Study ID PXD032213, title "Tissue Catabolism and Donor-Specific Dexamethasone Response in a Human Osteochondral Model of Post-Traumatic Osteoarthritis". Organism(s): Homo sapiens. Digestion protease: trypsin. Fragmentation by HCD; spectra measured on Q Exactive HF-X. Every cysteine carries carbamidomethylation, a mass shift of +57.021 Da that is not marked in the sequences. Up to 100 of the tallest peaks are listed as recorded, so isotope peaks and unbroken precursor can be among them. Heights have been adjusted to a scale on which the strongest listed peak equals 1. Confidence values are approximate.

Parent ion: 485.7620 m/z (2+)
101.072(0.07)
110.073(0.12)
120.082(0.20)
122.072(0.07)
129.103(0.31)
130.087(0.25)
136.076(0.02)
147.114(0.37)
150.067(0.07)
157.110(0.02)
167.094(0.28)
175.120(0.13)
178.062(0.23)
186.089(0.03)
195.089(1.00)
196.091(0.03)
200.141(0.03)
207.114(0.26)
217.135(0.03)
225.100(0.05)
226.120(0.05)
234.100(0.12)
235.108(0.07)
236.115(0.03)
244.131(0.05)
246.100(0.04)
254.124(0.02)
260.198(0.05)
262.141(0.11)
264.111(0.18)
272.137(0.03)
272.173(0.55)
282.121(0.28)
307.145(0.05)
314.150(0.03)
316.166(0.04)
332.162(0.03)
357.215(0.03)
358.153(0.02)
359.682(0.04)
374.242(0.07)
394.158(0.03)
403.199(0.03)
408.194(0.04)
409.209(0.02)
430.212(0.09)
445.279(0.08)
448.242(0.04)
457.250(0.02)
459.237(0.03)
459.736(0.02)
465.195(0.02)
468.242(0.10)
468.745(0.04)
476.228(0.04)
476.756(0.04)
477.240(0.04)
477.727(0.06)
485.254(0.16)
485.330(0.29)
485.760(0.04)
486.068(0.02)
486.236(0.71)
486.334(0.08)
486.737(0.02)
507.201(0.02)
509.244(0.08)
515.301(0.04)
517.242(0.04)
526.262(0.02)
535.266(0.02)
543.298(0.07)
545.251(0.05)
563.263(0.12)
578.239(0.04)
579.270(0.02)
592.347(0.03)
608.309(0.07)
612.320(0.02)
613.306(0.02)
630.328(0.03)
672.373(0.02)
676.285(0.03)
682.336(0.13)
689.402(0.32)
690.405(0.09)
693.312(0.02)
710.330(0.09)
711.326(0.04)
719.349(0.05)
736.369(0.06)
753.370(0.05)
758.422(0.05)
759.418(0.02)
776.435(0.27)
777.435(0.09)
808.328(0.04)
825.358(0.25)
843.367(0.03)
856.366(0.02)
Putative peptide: GHSPFANLK
Estimated probability: 0.99
Formula: C44H67N13O12
Calculated mass: 969.5032 Da
Error: +6.4 ppm
Bond coverage: 8 of 8
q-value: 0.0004
Protein: Inhibin beta A chain (INHBA, P08476)
Identified fragments:
ion	m/z
y1+	147.114
y2+	260.198
y3+	374.242
y4+	445.279
y5+	592.347
y6+	689.402
y7+	776.435
y8++	457.250
b2+	195.089
b3+	282.121
y1-H2O+	129.103
y1-NH3+	130.087
y3-NH3+	357.215
y6-NH3+	672.373
y7-H2O+	758.422
y8-H2O++	448.242
b3-H2O+	264.111
b6-H2O+	579.270
b7-H2O+	693.312
a2+	167.094
a3+	254.124
precursor-H2O++	476.756
precursor++	485.760
internal AN	186.089
internal HS	225.100
internal SPF-H2O	314.150
internal PFA	316.166
internal SPF	332.162
internal SPFA	403.199
internal PFAN	430.212
internal PFANL	543.298
immonium H	110.073
immonium F	120.082
b2+ isotope	196.091
y6+ isotope	690.405
y7+ isotope	777.435